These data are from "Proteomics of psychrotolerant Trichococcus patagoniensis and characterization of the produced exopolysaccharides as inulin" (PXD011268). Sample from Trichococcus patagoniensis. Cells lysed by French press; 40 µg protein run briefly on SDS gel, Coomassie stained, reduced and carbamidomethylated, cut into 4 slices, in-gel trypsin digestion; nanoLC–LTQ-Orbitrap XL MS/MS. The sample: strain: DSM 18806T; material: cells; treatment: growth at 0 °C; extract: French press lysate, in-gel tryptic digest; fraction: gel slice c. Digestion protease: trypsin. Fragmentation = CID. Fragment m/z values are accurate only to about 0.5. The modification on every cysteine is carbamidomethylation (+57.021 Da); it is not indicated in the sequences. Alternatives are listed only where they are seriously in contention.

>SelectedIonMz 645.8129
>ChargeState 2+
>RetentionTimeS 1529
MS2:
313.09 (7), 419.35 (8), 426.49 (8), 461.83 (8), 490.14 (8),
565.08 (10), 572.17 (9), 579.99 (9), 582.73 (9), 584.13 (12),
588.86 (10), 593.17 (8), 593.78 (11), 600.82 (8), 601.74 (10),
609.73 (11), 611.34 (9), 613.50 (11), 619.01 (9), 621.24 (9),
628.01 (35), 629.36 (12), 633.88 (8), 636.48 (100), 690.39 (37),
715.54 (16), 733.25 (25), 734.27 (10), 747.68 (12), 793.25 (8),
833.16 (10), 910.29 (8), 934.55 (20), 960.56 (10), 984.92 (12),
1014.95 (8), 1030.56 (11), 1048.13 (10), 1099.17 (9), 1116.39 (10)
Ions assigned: 419.35 is y3, 490.14 is y4, 690.39 is y6, 960.56 is y9, 588.86 is y11 2+, 1116.39 is b11, 313.09 is b3-H2O, 584.13 is b6-NH3, 636.48 is p-H2O 2+
Peptide: NSENGVAEAIMR, 0.99
Theoretical neutral mass: 1289.6034 Da; Backbone bonds with an ion: 6 of 11; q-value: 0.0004; Organism: Trichococcus patagoniensis; Observed mass: 1289.611 Da; Residues whose order the peaks leave open: S2-E3, N4-V6, A7-E8, I10-M11